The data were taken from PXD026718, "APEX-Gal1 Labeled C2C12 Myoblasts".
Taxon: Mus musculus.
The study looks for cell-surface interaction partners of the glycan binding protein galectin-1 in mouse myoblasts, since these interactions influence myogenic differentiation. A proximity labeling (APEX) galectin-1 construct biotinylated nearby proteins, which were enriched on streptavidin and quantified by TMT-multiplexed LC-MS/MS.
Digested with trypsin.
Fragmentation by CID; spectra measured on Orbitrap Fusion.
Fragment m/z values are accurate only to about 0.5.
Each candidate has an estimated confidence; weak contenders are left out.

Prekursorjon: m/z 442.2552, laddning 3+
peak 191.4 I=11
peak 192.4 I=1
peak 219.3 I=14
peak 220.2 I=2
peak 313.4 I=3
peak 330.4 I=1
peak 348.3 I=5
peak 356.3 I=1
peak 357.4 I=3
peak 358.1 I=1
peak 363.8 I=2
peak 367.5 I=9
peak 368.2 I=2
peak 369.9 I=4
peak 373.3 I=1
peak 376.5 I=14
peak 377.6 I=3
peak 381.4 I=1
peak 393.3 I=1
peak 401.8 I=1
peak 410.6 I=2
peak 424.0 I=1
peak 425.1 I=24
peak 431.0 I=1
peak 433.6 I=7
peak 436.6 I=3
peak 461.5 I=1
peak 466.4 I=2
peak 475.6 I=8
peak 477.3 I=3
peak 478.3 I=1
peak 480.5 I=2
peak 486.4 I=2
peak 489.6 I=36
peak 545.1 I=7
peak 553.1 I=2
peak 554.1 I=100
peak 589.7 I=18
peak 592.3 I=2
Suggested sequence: FAEEDK[TMT6plex]K[TMT6plex]
ID confidence: near certain
Modifications: a TMT 6/10/11-plex tag on K6 and a TMT 6/10/11-plex tag on K7
Precursor error: -0.2 ppm
Backbone bonds with an ion: 6 of 6
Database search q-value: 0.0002
Source protein: Endoplasmic reticulum chaperone BiP (Hspa5, P20029)
Species: Mus musculus
Order not fixed by the main ion series: none
Identified fragments:
peak 191.4 I=11 "a_2"
peak 192.4 I=1 "n/a"
peak 219.3 I=14 "b_2"
peak 220.2 I=2 "n/a"
peak 313.4 I=3 "n/a"
peak 330.4 I=1 "n/a"
peak 348.3 I=5 "b_3"
peak 356.3 I=1 "n/a"
peak 357.4 I=3 "n/a"
peak 358.1 I=1 "n/a"
peak 363.8 I=2 "n/a"
peak 367.5 I=9 "y_2^2"
peak 368.2 I=2 "n/a"
peak 369.9 I=4 "n/a"
peak 373.3 I=1 "n/a"
peak 376.5 I=14 "y_1"
peak 377.6 I=3 "y_1 M+1"
peak 381.4 I=1 "n/a"
peak 393.3 I=1 "n/a"
peak 401.8 I=1 "n/a"
peak 410.6 I=2 "n/a"
peak 424.0 I=1 "n/a"
peak 425.1 I=24 "y_3^2"
peak 431.0 I=1 "n/a"
peak 433.6 I=7 "n/a"
peak 436.6 I=3 "n/a"
peak 461.5 I=1 "n/a"
peak 466.4 I=2 "b_6-18^2"
peak 475.6 I=8 "b_6^2"
peak 477.3 I=3 "b_4"
peak 478.3 I=1 "b_4 M+1"
peak 480.5 I=2 "n/a"
peak 486.4 I=2 "n/a"
peak 489.6 I=36 "y_4^2"
peak 545.1 I=7 "y_5-18^2"
peak 553.1 I=2 "n/a"
peak 554.1 I=100 "y_5^2"
peak 589.7 I=18 "y_6^2"
peak 592.3 I=2 "n/a"